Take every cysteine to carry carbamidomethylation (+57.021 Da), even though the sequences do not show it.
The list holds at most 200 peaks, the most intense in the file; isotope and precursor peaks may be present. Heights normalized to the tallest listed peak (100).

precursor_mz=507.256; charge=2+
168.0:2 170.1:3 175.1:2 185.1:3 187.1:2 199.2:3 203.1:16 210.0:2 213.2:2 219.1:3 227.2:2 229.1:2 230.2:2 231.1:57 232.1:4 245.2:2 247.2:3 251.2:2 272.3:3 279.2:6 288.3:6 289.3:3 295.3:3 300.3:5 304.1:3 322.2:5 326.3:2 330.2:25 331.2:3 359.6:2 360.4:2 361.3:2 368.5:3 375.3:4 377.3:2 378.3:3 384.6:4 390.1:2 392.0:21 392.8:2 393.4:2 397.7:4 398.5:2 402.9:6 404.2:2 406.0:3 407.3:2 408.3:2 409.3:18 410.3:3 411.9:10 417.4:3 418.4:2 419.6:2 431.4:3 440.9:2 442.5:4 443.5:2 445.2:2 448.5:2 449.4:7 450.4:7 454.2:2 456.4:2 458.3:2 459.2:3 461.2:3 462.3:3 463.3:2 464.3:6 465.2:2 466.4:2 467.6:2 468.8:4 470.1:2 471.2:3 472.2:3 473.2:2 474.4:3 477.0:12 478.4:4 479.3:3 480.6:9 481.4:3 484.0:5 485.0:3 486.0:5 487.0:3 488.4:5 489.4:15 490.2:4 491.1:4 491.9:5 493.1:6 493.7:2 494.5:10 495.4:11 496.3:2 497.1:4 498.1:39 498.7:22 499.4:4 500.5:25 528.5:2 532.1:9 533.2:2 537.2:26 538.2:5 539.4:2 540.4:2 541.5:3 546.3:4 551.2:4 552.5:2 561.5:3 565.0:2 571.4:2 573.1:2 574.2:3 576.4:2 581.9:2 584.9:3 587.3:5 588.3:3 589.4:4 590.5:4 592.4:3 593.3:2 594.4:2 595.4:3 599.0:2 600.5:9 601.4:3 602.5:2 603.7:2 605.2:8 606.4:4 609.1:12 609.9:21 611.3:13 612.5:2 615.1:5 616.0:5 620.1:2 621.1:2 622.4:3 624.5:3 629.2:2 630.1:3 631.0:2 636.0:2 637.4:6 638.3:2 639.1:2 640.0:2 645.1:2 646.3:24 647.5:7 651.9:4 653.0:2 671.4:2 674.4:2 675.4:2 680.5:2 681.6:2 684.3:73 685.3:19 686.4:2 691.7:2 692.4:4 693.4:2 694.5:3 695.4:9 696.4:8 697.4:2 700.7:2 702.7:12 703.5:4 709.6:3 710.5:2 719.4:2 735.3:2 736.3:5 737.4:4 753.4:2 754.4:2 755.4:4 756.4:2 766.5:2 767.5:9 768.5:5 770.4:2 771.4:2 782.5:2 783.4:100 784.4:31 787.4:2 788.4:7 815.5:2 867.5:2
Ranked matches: {"TEVFQSFR": "99%"}
PTMs: none
Elemental formula: C46H68N12O14
Calculated mass: 1012.4978 Da
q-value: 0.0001
Precursor neutral mass: 1012.497 Da
Stretches of unproven order: T1-E2, F7-R8
Interpreted peaks: 203.1: a2, 231.1: b2, 322.2: y2, 330.2: b3, 409.3: y3, 410.3: y3 isotope, 459.2: b4-H2O, 498.1: p-H2O(2+), 537.2: y4, 538.2: y4 isotope, 587.3: b5-H2O, 605.2: b5, 606.4: b5 isotope, 684.3: y5, 685.3: y5 isotope, 692.4: b6, 693.4: b6 isotope, 783.4: y6, 784.4: y6 isotope

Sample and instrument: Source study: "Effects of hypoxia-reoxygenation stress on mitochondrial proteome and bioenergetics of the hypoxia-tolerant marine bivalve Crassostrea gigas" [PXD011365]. The sample analysed here came from Magallana gigas. Experimental condition: material: gill mitochondria; extract: phosphoprotein-enriched mitochondrial proteins. The enzyme used for digestion was trypsin. Fragmentation type: CID. Fragments were measured at unit resolution, so match them within 0.5 m/z.